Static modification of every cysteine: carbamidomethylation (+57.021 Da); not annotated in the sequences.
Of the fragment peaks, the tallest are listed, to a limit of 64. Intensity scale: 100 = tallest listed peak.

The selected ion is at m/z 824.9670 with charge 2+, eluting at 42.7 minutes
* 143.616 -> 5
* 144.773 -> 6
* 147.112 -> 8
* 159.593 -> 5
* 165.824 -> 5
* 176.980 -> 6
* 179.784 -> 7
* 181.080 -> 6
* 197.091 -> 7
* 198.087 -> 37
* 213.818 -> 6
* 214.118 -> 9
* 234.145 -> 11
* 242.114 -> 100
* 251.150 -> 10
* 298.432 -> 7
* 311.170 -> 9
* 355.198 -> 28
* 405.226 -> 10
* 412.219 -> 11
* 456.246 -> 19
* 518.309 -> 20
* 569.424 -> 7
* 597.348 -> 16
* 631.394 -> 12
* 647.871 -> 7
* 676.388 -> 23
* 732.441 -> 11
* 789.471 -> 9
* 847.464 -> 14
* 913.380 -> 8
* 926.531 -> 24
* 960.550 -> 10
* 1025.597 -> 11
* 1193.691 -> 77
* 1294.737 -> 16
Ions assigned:
147.112: y1
214.118: a2
234.145: y2
242.114: b2
251.150: HI internal
355.198: b3
405.226: PAVH internal
456.246: b4
518.309: PAVHI internal
597.348: y11(2+)
631.394: PAVHII internal
647.871: y12(2+)
676.388: y6
789.471: y7
926.531: y8
1025.597: y9
1193.691: y11
1294.737: y12
Call: [Delta:H(2)C(2)]-TNITPAVHIITDLSK
P(correct): 85%
Modifications: an acetaldehyde adduct on the N-terminus | Theoretical neutral mass: 1647.9196 Da | Precursor error: -0.1 ppm | Matched intensity: 71% | Bonds covered: 9 of 14 | From protein: Hypothetical lipoprotein (Fjoh_5006, A5F9W8) | Residues: 205-219 | Protein's organism: Flavobacterium johnsoniae | Order not shown by the fragments: T1-N2, P5-A6, I10-L13

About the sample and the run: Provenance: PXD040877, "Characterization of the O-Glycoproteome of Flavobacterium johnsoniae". The biological source of the sample is Flavobacterium johnsoniae UW101. Conditions of this sample: strain: UW101; extract: SDS-PAGE gel bands, trypsin digest. Protein digestion was performed with trypsin. The mass spectrometer used for acquisition was Orbitrap Fusion Lumos.